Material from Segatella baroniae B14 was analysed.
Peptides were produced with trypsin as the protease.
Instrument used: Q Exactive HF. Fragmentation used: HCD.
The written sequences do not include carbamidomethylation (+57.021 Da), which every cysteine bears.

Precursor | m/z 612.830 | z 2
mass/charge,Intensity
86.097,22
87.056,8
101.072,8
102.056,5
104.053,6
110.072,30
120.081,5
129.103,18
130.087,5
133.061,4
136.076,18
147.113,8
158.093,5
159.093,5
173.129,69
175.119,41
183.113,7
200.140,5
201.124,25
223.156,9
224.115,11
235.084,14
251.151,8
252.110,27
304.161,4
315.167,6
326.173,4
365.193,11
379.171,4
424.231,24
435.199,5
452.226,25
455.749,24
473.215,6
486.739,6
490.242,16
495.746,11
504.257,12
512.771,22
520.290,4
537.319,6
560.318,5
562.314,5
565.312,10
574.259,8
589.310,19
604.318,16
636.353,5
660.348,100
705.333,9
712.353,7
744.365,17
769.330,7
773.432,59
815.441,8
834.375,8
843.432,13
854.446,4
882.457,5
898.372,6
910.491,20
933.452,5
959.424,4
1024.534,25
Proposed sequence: TVNHIAVWER
Probability correct: 99%
Elemental formula: C55H85N17O15
Bonds covered: 8 of 9
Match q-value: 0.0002
Source protein: L-arabinose isomerase (araA, D8DYQ4)
Location: 157-166
Protein's organism: Segatella baroniae
Peaks accounted for: 175.119 [y1], 304.161 [y2], 490.242 [y3], 589.310 [y4], 660.348 [y5], 773.432 [y6], 910.491 [y7], 455.749 [y7++], 1024.534 [y8], 512.771 [y8++], 201.124 [b2], 315.167 [b3], 452.226 [b4], 565.312 [b5], 636.353 [b6], 158.093 [y1-NH3], 473.215 [y3-NH3], 504.257 [y8-NH3++], 183.113 [b2-H2O], 435.199 [b4-NH3], 173.129 [a2], 424.231 [a4], 537.319 [a5], 604.318 [prec-NH3++], 223.156 [HI-CO internal], 224.115 [NH-CO internal], 251.151 [HI internal], 252.110 [NH internal], 365.193 [NHI internal], 86.097 [Imm-L/I], 87.056 [Imm-N], 102.056 [Imm-E], 110.072 [Imm-H], 159.093 [Imm-W]